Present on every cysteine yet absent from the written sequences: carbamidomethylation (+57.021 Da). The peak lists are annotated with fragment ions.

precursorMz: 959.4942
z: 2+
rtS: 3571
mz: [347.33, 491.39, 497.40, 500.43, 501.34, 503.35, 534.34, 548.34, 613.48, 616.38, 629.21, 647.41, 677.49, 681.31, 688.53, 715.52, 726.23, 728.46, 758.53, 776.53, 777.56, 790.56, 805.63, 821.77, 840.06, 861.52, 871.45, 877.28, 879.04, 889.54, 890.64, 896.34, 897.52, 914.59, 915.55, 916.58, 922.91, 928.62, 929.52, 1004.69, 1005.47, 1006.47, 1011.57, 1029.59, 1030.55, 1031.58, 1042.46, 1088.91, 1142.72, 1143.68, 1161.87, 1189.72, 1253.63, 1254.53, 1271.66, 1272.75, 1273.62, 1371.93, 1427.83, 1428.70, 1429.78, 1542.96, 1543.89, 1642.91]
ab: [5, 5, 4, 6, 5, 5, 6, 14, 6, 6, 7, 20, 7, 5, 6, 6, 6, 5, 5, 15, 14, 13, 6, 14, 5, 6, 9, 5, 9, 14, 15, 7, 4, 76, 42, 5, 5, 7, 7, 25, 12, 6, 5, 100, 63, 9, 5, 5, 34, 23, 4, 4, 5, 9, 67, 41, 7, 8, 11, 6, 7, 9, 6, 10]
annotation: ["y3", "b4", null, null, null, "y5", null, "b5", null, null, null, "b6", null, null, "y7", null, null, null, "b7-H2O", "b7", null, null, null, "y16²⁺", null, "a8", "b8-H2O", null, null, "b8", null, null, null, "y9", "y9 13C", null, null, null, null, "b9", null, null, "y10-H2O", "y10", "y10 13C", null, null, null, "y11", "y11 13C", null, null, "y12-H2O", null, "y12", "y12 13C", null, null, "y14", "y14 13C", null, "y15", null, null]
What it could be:
1. YIVDGVEIDPEANGVLSK - near certain
Calculated mass: 1916.9731 Da; Matched intensity: 70%; Bonds covered: 11 of 17; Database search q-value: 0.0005; Protein match: Uncharacterized protein (TCDM_02643, V5BQQ6); Location: 341-358; Protein's organism: Trypanosoma cruzi; Precursor neutral mass: 1916.974 Da

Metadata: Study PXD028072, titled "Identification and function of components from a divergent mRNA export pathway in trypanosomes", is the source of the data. The sample was taken from Trypanosoma cruzi Dm28c. Affinity-purified proteins were run into 4–12% NuPAGE gel, silver-stained, excised and digested in-gel with trypsin; peptides were analysed by nano LC-MS/MS on C18 with an Orbitrap (data-dependent CID). Protein digestion was performed with trypsin. What were the spectra measured on? LTQ Orbitrap XL ETD. Expect fragment mass errors of up to 0.5 m/z.